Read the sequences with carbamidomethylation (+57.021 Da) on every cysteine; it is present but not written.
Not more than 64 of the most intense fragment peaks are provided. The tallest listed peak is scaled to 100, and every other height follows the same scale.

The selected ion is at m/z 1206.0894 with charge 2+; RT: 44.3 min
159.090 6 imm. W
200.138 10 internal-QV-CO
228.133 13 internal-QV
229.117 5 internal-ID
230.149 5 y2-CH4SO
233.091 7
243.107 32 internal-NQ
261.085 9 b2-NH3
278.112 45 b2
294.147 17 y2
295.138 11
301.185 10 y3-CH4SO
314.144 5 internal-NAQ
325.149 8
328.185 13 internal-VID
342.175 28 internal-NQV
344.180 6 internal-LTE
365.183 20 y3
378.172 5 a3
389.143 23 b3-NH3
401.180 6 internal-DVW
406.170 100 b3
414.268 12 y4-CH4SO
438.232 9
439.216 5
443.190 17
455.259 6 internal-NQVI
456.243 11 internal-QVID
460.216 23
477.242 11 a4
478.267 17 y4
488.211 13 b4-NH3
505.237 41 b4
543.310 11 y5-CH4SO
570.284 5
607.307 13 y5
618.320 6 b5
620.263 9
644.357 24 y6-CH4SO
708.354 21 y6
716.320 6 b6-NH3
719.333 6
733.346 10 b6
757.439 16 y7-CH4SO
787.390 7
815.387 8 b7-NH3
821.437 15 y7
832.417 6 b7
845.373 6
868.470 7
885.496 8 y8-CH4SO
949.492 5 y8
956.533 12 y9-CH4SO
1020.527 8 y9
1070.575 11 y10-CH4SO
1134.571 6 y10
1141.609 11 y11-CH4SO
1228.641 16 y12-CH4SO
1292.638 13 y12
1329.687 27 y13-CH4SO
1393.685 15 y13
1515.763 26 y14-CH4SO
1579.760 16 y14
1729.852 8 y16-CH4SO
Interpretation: YNQVIDVWTSANAQLTELAM(+15.99)K (99%)
PTMs: oxidation on M20
Formula: C106H167N27O35S
Species: Flavobacterium johnsoniae

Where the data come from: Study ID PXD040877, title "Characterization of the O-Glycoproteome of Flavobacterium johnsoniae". The sample was obtained from Flavobacterium johnsoniae UW101. Sample conditions: strain: UW101; material: soluble fraction; extract: SDS-PAGE gel bands, trypsin digest. Peptides were produced with trypsin as the protease. The experiment used Orbitrap Fusion Lumos as its mass spectrometer.